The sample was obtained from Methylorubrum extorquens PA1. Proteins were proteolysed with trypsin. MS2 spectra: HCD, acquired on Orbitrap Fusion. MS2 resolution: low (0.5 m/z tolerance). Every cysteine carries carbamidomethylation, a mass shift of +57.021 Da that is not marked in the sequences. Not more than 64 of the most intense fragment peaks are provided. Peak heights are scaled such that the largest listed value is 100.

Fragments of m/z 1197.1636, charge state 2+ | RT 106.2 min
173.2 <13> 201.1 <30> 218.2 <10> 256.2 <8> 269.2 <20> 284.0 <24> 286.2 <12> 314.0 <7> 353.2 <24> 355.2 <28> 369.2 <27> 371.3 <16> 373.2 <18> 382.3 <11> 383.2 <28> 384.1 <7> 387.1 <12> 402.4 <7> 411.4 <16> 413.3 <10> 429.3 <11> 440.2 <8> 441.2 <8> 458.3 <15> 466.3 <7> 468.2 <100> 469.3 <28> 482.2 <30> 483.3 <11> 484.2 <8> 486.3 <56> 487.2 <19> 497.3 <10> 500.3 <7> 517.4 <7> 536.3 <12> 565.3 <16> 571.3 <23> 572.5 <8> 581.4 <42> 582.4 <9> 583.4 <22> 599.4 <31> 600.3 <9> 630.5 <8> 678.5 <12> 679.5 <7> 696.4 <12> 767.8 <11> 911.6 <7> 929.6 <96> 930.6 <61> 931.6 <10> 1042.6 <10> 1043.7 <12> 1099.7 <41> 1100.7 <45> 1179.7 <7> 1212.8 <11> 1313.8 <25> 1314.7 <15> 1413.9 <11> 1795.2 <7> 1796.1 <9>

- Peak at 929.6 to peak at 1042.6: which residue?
  gap=113.0; residue=leucine or isoleucine (L/I); residue mass=113.1

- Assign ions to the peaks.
  173.2: a2
201.1: b2
218.2: y2
286.2: a3
402.4: y4
411.4: b4-H2O
429.3: b4
458.3: a5
468.2: b5-H2O
469.3: b5-H2O isotope
486.3: b5
487.2: b5 isotope
500.3: y5-NH3
517.4: y5
571.3: a6
581.4: b6-H2O
582.4: b6-H2O isotope
599.4: b6
600.3: b6 isotope
630.5: y6
678.5: b7-H2O
696.4: b7
911.6: y9-H2O
929.6: y9
930.6: y9 isotope
1042.6: y10
1099.7: y11
1212.8: y12
1313.8: y13
1314.7: y13 isotope
1795.2: y18
1796.1: y18 isotope

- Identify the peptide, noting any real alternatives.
  TVIDGIPADVVTLGIPSDIDAIAK [99%]

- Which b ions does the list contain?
  b2, b4, b5, b6 and b7.

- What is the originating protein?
  Sulfate ABC transporter substrate-binding protein (KEC54_03190, A0AAX3WGA7), residues 92 to 115; it is shared, with other genes numbering 2.